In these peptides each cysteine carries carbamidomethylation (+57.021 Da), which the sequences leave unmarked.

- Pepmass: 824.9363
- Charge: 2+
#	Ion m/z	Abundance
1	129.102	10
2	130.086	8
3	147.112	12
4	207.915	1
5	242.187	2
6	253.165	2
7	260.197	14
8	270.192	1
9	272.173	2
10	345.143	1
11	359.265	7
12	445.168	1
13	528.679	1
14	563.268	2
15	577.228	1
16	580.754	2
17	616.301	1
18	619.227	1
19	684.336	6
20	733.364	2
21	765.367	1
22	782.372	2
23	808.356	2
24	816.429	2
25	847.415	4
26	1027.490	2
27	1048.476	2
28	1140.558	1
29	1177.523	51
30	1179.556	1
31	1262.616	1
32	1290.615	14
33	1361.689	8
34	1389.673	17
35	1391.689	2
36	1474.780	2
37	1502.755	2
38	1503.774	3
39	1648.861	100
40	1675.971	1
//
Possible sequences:
1. LRGYNENSNEIVLK, probability 99%
Molecular formula: C71H117N21O24
Monoisotopic mass: 1647.8580 Da
Explained intensity: 86%
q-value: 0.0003
Neutral mass: 1647.858 Da
Assigned peaks:
147.112,y1
260.197,y2
359.265,y3
270.192,b2
733.364,b6
847.415,b7
1048.476,b9
1177.523,b10
1290.615,b11
1389.673,b12
1502.755,b13
129.102,y1-H2O
130.086,y1-NH3
242.187,y2-H2O
253.165,b2-NH3
580.754,b10-NH3++
1262.616,a11
816.429,prec-NH3++
1648.861,prec
445.168,int NENS

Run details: The origin of the sample is Nematostella vectensis. The digestion used trypsin. What were the spectra measured on? Q Exactive. Fragment peaks have been charge-reduced to 1+ wherever their charge could be determined.